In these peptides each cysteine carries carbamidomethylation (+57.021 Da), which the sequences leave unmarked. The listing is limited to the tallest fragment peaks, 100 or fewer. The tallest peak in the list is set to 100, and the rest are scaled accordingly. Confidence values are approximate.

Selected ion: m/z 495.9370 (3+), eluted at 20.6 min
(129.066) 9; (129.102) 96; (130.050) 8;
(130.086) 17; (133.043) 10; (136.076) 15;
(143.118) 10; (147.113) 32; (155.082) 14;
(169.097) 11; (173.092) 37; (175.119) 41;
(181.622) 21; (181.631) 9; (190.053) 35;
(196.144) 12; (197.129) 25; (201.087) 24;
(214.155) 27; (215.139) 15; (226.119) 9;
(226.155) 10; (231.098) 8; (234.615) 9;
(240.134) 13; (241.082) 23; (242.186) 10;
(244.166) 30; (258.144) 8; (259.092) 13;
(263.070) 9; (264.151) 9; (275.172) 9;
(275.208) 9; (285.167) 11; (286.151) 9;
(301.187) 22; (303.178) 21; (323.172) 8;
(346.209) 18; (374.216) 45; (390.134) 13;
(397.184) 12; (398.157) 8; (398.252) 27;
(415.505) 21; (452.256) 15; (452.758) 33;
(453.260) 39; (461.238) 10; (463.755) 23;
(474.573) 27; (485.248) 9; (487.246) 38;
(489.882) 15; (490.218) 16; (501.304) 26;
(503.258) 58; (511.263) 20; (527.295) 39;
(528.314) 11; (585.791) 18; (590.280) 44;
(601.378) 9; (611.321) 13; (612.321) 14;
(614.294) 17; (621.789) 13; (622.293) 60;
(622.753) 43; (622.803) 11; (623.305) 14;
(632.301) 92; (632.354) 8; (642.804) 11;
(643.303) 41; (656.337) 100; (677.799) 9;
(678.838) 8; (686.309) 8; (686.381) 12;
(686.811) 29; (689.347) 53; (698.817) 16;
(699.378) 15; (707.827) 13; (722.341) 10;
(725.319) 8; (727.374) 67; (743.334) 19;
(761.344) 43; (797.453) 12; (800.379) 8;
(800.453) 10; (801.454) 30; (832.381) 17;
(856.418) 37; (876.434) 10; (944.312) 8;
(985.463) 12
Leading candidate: IKPAATSQVEDAGAK (90%)
Mods: none
Theoretical neutral mass: 1484.7835 Da
Mass error: +3.8 ppm
Matched intensity: 16%
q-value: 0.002
Taxon: Cricetulus griseus
Measured neutral mass: 1484.789 Da
Explained peaks:
y1-H2O	129.10
y1-NH3	130.09
y1	147.11
b4-NH3++	197.13
b2	242.19
y3-NH3	258.14
y3	275.17
y4	346.21
y5	461.24
y6	590.28
y13-NH3++	614.29
y7	689.35
b8	797.45
y8-NH3	800.38
Probably co-isolated: RQLEEAEEEAQR [z=3] - y1 175.12, b2 285.17, y2 303.18, y3 374.22, b3 398.25, y4 503.26, b4 527.30, y5 632.30, b5 656.34, b6 727.37, y6 761.34, y7 832.38, b7 856.42, b8 985.46

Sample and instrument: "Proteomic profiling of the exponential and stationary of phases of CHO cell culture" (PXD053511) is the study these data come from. The sample was taken from Cricetulus griseus. Proteins were cut into peptides with trypsin. These are HCD spectra acquired on Orbitrap Eclipse.